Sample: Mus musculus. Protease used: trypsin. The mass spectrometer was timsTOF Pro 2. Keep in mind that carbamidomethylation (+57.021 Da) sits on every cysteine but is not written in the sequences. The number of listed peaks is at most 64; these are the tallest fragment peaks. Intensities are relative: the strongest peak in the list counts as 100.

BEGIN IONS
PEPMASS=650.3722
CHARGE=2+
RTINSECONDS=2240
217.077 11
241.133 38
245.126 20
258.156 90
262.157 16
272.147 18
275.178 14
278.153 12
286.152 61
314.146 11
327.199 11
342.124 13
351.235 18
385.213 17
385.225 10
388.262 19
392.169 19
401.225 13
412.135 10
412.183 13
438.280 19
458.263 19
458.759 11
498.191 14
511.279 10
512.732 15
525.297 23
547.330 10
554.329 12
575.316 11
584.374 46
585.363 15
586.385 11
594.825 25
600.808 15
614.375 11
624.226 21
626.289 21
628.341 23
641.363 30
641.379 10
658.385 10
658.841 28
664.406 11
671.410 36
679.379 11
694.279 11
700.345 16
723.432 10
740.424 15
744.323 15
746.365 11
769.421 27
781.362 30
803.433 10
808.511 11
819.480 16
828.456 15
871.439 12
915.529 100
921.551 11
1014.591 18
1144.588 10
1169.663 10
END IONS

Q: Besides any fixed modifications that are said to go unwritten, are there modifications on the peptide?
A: The answer is no.

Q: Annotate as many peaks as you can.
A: y3 +IQK (388.262), y5 +PV (584.374), y6 +S (671.410), y8 +PF (915.529), y8 2+ (458.263), y9 +V (1014.591), b2 +WV (286.152), b3 +V (385.225), y6-H2O 2+ (327.199), y7-NH3 2+ (401.225), a2 (258.156), precursor-H2O 2+ (641.379), int. PFSPVI (641.363)

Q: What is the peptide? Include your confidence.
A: WVVPFSPVIQK
Reliability: high, 98%

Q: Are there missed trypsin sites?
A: No site was missed.

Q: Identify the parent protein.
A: Baculoviral IAP repeat-containing protein 1b (Naip2, Q9QUK4), residues 1437 to 1447.